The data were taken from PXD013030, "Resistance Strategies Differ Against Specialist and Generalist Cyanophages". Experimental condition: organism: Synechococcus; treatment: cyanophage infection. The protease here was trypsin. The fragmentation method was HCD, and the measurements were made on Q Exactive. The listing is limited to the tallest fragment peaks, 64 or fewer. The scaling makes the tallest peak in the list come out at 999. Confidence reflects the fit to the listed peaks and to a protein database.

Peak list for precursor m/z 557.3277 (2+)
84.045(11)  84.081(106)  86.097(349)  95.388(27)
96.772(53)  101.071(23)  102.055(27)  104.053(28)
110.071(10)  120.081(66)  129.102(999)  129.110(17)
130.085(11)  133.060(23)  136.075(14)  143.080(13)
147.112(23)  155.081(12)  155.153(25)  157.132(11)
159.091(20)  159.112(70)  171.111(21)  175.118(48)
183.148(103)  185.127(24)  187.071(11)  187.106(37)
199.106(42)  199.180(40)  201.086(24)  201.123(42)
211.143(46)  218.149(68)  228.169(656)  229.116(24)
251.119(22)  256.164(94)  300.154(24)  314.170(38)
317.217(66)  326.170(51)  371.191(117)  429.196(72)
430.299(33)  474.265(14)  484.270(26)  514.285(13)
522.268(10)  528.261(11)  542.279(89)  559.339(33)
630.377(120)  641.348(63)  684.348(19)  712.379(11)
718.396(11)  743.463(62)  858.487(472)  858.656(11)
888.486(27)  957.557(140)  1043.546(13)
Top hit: [Carbamidomethyl]-VVDLAEIVAK [high]
Modifications: carbamidomethylation on the N-terminus
Formula: C50H88N12O16
Share of listed intensity explained: 78%
Bonds covered: 9 of 9
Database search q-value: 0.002
Neutral mass: 1112.641 Da
Order not shown by the fragments: none
Identified fragments: 84.045 (imm E-H2O); 84.081 (imm K-NH3); 86.097 (imm L/I); 102.055 (imm E); 129.102 (a1); 130.085 (y1-NH3); 147.112 (y1); 157.132 (int(LA-CO)); 171.111 (int(VA)); 185.127 (int(LA)); 201.086 (int(AE)); 201.123 (y2-NH3); 218.149 (y2); 228.169 (a2); 229.116 (int(DL)); 256.164 (b2); 300.154 (int(DLA)); 314.170 (int(LAE)); 317.217 (y3); 371.191 (b3); 429.196 (int(DLAE)); 430.299 (y4); 484.270 (b4); 559.339 (y5); 630.377 (y6); 684.348 (b6); 743.463 (y7); 858.487 (y8); 957.557 (y9)